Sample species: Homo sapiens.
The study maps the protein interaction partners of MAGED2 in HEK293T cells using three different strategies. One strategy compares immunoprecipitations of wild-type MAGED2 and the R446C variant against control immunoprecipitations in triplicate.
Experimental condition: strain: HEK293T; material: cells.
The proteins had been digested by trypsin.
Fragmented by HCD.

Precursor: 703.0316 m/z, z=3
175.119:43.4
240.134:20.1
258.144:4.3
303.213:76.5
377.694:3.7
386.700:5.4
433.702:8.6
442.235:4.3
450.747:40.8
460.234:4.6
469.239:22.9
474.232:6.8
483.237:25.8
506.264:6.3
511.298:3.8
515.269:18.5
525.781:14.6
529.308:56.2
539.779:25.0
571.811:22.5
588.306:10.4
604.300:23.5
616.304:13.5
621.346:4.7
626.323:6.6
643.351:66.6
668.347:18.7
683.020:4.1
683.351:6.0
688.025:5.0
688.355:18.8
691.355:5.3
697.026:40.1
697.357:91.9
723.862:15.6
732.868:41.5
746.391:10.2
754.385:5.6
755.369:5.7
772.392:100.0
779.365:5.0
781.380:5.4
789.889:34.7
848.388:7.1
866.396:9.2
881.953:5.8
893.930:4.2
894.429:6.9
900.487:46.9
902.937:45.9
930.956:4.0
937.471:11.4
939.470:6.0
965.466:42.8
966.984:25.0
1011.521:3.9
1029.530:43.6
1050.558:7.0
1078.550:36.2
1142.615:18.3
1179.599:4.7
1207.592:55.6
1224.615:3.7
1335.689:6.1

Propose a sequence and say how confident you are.
* TKDRDYSVLEKENPEKR | near certain

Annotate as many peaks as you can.
175.12 -> y1 | 240.13 -> int. EK-H2O | 258.14 -> int. EK | 303.21 -> y2 | 377.69 -> y6-H2O(2+) | 386.70 -> y6(2+) | 433.70 -> b7(2+) | 442.24 -> y7-NH3(2+) | 450.75 -> y7(2+) | 469.24 -> int. KENP | 474.23 -> b8-H2O(2+) | 483.24 -> b8(2+) | 506.26 -> y8-H2O(2+) | 511.30 -> y4-H2O | 515.27 -> y8(2+) | 529.31 -> y4 | 539.78 -> b9(2+) | 571.81 -> y9(2+) | 588.31 -> a5 | 604.30 -> b10(2+) | 616.30 -> b5 | 621.35 -> y10(2+) | 626.32 -> y5-NH3 | 643.35 -> y5 | 668.35 -> b11(2+) | 697.03 -> precursor-H2O(3+) | 697.36 -> precursor-NH3(3+) | 723.86 -> b12-H2O(2+) | 732.87 -> b12(2+) | 746.39 -> y12(2+) | 754.39 -> y6-H2O | 755.37 -> y6-NH3 | 772.39 -> y6 | 779.37 -> b6 | 781.38 -> b13-NH3(2+) | 789.89 -> b13(2+) | 848.39 -> b7-H2O | 866.40 -> b7 | 881.95 -> y14(2+) | 893.93 -> b15-H2O(2+) | 894.43 -> b15-NH3(2+) | 900.49 -> y7 | 902.94 -> b15(2+) | 930.96 -> y15-NH3(2+) | 937.47 -> a8 | 939.47 -> y15(2+) | 965.47 -> b8 | 966.98 -> b16(2+) | 1011.52 -> y8-H2O | 1029.53 -> y8 | 1050.56 -> a9 | 1078.55 -> b9 | 1142.62 -> y9 | 1179.60 -> a10 | 1207.59 -> b10 | 1335.69 -> b11

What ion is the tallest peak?
The ion observed at m/z 772.392 is y6. It represents the last 6 residues (ENPEKR), charge 1+.